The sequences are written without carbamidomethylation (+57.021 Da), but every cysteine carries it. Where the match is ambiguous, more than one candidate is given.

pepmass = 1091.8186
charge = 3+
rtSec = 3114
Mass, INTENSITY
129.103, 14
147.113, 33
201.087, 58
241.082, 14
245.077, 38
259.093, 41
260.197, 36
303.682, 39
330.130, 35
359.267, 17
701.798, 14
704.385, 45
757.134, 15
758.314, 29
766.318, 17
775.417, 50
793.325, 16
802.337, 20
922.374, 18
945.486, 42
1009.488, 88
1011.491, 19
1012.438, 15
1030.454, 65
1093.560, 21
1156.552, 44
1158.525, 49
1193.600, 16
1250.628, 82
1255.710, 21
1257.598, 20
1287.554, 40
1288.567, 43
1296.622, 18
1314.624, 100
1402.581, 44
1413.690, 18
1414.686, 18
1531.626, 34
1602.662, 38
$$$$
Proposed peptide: ELTDRNWDQEDEAEEVGTFSM[Oxidation]ASEEVLK
Confidence: 99%
Modified residues: oxidation on M21; Chemical formula: C137H209N35O56S; Mass error: +1.1 ppm; Matched intensity: 88%; Bonds covered: 16 of 27; Source protein: Nuclear pore complex protein Nup50 (NUP50, Q9UKX7); Species: Homo sapiens
Peak assignments:
- 1314.62: y12
- 1009.49: y9
- 1250.63: y12-CH4SO
- 1030.45: b8
- 201.09: internal EA
- 775.42: y7
- 1158.53: b9
- 704.39: y6
- 1156.55: y10
- 1402.58: b11
- 1288.57: b10 iso1
- 945.49: y9-CH4SO
- 259.09: internal EE
- 1287.55: b10
- 245.08: internal ED
- 1602.66: b13
- 260.20: y2
- 330.13: internal EAE
- 1531.63: b12
- 147.11: y1
- 1257.60: y11
- 1296.62: y12-H2O
- 922.37: b15-NH3²⁺
- 1414.69: y13 iso1
- 1413.69: y13
- 766.32: b12²⁺
- 359.27: y3
- 793.33: b13-NH3²⁺
- 1193.60: y11-CH4SO
- 1012.44: b8-H2O
- 701.80: b11²⁺
- 241.08: internal EE-H2O
- 129.10: y1-H2O

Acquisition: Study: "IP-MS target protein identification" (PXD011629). Recorded for this sample: material: SDS-PAGE gel band of immunoprecipitate; treatment: immunoprecipitation with monoclonal antibody; extract: antibody pull-down, in-gel digest. Protease: trypsin. MS/MS fragmentation: HCD.